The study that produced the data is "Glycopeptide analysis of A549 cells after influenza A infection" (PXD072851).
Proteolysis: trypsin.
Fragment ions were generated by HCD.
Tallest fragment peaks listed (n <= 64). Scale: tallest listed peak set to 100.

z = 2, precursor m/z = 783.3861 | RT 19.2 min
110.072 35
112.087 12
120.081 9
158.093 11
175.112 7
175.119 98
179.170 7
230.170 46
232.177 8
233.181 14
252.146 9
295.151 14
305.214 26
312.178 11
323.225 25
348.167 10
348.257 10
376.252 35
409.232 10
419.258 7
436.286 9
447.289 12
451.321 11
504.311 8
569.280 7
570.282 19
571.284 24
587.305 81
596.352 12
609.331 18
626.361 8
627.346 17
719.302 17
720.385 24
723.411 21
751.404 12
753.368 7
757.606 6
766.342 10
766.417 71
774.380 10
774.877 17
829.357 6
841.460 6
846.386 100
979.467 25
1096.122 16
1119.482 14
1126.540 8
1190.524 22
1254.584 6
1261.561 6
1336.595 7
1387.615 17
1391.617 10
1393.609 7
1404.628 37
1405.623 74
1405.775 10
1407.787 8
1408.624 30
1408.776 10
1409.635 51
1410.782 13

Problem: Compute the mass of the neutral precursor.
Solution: Neutral mass = 2 × (m/z − 1.00728) = 1564.758 Da.

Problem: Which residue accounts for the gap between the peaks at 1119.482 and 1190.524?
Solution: Observed 71.042, residue mass 71.037, matched to alanine (A).

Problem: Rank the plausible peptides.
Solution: (tmtpro)-AAGTDGSDFQHR - secure, 99%

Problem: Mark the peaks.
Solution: 175.119 [y1 +R], 312.178 [y2 +H], 587.305 [y4 +FQ], 846.386 [y7 +GSD], 1119.482 [y10 +GTD], 1190.524 [y11 +A], 376.252 [b1 +(tmtpro)-A], 447.289 [b2 +A], 504.311 [b3 +G], 720.385 [b5 +TD], 979.467 [b8 +GSD], 1126.540 [b9 +F], 1254.584 [b10 +Q], 158.093 [y1-NH3], 295.151 [y2-NH3], 570.282 [y4-NH3], 829.357 [y7-NH3], 348.257 [a1], 774.380 [parent-H2O 2+], 774.877 [parent-NH3 2+], 110.072 [imm(H)], 112.087 [imm(R-NH3)], 120.081 [imm(F)], 305.214 [whole tag]

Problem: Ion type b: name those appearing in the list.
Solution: b1, b2, b3, b5, b8, b9 and b10.

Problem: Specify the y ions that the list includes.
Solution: y1, y2, y4, y7, y10 and y11.